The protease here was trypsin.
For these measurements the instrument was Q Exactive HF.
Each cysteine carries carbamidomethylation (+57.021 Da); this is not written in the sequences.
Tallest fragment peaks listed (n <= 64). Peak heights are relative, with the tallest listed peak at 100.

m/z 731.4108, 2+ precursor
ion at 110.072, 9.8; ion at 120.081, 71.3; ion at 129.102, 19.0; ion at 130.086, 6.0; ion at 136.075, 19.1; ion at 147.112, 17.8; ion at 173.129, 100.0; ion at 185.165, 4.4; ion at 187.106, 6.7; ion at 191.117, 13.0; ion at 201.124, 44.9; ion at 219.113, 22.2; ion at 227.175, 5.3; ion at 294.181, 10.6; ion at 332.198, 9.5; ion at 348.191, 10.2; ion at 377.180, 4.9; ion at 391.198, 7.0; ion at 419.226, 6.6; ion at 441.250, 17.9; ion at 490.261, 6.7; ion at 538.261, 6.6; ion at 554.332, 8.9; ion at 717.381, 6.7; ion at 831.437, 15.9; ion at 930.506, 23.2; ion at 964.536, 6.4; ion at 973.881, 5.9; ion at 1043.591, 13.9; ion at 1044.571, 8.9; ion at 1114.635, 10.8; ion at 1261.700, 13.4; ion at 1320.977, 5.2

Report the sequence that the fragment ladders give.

The 2+ precursor ion, m/z 731.4108, has neutral mass 1460.807 Da.

y ladder, starting at 19.018 for water plus a proton, read from the C-terminus:
y1 147.112: +128.094 = K
y2 294.181: +147.069 = F
y3 441.250: +147.069 = F
y4 554.332: +113.082 = L/I
y6 831.437: +277.105 = a gap consistent with N + Y
y7 930.506: +99.069 = V
y8 1043.591: +113.085 = L/I
y9 1114.635: +71.044 = A
y10 1261.700: +147.065 = F
From the last y ion up to MH+: 200.11 = a gap consistent with L/I + S, or T + V

The b series goes from the N-terminus, and its starting value is a proton (1.007):
b2 201.124: +200.117 = a gap consistent with L/I + S, or T + V
b3 348.191: +147.067 = F
b4 419.226: +71.035 = A

Sequence with mass gaps: {200.117}FALV{277.105}LFFK. Read L as L or I.

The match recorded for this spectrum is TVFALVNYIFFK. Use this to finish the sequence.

Gap 200.117 -> TV (200.116)
Gap 277.105 -> NY (277.106)
The peptide's calculated mass is 1460.807 Da.

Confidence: 99%
Peaks accounted for: 120.081 is Imm-F, 129.102 is y1-H2O, 130.086 is y1-NH3, 136.075 is Imm-Y, 147.112 is y1, 173.129 is a2, 191.117 is internal-FA-CO, 201.124 is b2, 219.113 is internal-FA, 294.181 is y2, 332.198 is internal-FAL, 348.191 is b3, 377.180 is internal-VNY, 391.198 is internal-NYI, 419.226 is b4, 441.250 is y3, 554.332 is y4, 831.437 is y6, 930.506 is y7, 1043.591 is y8, 1114.635 is y9, 1261.700 is y10